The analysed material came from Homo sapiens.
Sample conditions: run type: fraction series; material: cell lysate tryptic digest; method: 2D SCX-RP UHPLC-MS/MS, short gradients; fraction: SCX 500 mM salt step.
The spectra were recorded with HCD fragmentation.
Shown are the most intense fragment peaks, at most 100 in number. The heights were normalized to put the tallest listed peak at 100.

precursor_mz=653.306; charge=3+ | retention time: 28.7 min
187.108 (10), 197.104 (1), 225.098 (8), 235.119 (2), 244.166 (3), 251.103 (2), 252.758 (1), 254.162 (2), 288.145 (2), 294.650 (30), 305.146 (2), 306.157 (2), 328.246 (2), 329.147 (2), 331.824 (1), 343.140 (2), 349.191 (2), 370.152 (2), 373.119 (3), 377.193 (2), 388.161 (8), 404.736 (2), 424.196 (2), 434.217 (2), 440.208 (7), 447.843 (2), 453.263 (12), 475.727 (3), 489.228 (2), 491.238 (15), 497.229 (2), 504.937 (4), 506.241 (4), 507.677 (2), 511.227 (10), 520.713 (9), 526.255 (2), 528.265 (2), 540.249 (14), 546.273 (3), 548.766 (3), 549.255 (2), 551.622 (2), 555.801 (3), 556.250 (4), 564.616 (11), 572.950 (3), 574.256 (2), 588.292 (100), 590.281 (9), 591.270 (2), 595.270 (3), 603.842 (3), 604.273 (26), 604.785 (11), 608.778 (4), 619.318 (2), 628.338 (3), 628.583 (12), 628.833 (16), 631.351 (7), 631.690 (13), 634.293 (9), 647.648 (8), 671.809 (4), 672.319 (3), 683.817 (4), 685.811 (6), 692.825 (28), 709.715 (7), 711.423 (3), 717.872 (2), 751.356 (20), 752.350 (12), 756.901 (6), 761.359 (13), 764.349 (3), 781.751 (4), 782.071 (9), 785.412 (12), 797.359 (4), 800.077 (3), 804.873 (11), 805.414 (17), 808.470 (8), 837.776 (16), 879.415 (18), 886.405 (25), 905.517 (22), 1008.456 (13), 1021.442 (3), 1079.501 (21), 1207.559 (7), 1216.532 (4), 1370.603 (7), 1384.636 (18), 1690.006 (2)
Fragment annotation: y3 +MAR = 377.193, y4 +G = 434.217, y5 +G = 491.238, y6 +P = 588.292, y6^2 = 294.650, y7 +Y = 751.356, y9 +EQ = 1008.456, y11 +HA = 1216.532, y11^2 = 608.778, y13 +PA = 1384.636, y13^2 = 692.825, y14^2 +H = 761.359, y15^2 +S = 804.873, y16^2 +Y = 886.405, y16^3 = 591.270, b2 +SV = 187.108, b5 +YSH = 574.256, b8 +PAH = 879.415, b8^2 = 440.208, b9^2 +A = 475.727, b10 +E = 1079.501, b10^2 = 540.249, b11 +Q = 1207.559, b11^2 = 604.273, b12 +Y = 1370.603, b12^2 = 685.811, y13-18^2 = 683.817, y14-18^2 = 752.350, b5-18 = 556.250, b11-18^2 = 595.270, internal SH-28 = 197.104, internal SH = 225.098, internal HP = 235.119, internal YS = 251.103, internal HPA = 306.157, internal AEQ = 329.147, internal PGGM = 343.140, internal YSH-18 = 370.152, internal YSH = 388.161, internal PAHAEQ = 634.293
Sequence: SVYSHPAHAEQYPGGMAR
Confidence: 0.99
Calculated mass: 1956.8901 Da; Protein: Forkhead box protein C1 (FOXC1, Q12948); Species: Homo sapiens; Measured neutral mass: 1956.896 Da